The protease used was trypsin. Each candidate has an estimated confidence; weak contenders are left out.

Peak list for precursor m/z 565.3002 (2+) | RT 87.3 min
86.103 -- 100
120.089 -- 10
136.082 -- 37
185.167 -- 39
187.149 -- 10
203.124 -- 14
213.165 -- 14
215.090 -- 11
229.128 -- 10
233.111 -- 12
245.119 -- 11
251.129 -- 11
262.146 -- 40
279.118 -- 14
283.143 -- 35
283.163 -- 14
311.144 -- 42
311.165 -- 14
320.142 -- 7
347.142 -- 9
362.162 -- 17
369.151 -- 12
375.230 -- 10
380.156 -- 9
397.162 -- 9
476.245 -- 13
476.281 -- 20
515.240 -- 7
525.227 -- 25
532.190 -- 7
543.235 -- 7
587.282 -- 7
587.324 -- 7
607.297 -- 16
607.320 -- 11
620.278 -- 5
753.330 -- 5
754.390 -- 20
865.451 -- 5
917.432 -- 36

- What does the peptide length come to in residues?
  The peptide is 9 residues long.

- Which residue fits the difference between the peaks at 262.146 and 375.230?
  Here the gap is 113.084, a match for leucine or isoleucine (L/I) with its residue mass of 113.084.

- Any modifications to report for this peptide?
  Nope.

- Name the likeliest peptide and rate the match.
  - IVYFMTIDK	99%

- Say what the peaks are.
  [(185.167, "a2"), (213.165, "b2"), (245.119, "y2-NH3"), (262.146, "y2"), (375.230, "y3"), (476.281, "y4"), (543.235, "internal-YFMT"), (607.320, "y5"), (754.390, "y6")]